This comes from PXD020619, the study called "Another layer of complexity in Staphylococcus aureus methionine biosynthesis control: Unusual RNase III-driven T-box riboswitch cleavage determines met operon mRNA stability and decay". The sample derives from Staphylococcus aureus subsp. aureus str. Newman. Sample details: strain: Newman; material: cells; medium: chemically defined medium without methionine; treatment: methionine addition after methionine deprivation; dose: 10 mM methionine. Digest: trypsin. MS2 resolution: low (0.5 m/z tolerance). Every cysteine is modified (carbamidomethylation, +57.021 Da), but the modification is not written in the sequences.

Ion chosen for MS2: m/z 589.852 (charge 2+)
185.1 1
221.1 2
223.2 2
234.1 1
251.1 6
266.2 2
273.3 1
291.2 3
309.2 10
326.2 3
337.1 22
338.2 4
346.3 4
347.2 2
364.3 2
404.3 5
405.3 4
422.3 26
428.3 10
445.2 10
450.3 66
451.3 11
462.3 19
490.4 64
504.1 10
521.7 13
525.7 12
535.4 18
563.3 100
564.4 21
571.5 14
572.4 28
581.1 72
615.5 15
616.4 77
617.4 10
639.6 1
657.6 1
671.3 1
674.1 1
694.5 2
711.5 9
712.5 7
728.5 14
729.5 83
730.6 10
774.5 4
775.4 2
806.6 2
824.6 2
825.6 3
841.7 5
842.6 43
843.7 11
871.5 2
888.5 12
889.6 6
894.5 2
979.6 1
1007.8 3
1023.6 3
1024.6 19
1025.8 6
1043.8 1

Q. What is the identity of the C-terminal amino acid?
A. Lysine (K)

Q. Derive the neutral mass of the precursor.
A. Mass (neutral) 1177.689 Da, computed as (m/z − 1.00728) × 2.

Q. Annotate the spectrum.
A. 291.2 (y2), 309.2 (a4), 337.1 (b4), 405.3 (y3), 422.3 (a5 or y7++), 450.3 (b5), 451.3 (b5 isotope), 490.4 (y8++), 535.4 (a6), 563.3 (b6), 564.4 (b6 isotope), 581.1 (p-H2O++), 616.4 (y5), 617.4 (y5 isotope), 711.5 (y6-H2O), 729.5 (y6), 730.6 (y6 isotope), 774.5 (b8), 824.6 (y7-H2O), 825.6 (y7-NH3), 842.6 (y7), 843.7 (y7 isotope), 888.5 (b9), 889.6 (b9 isotope), 1024.6 (b10), 1025.8 (b10 isotope)

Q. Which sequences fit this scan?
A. AGAHIIPNNK[Label:13C(6)15N(2)]K[Label:13C(6)15N(2)] (0.99)

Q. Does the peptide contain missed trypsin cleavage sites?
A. None present.

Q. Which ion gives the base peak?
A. m/z 563.3 is due to b6, that is, the first 6 residues (AGAHII), charge 1+.

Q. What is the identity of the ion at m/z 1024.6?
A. Peak m/z 1024.6 -> b10: the first 10 residues (AGAHIIPNNK), charge 1+.